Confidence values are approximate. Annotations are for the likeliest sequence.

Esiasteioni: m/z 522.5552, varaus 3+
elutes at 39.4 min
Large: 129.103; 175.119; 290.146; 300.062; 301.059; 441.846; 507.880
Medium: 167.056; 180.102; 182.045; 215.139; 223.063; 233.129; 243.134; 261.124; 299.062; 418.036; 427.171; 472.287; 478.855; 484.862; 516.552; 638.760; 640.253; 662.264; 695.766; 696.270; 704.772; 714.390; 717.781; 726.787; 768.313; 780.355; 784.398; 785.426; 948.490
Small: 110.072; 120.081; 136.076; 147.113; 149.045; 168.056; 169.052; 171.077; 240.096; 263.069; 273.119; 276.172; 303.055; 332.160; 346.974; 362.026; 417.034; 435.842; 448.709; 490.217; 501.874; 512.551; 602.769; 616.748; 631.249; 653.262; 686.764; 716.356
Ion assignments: none
Suggested sequence: no reliable match

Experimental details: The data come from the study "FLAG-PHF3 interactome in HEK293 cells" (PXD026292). In terms of species, the sample is from Homo sapiens. The protease used was trypsin. Peptides were fragmented with HCD and the spectra were recorded on Q Exactive.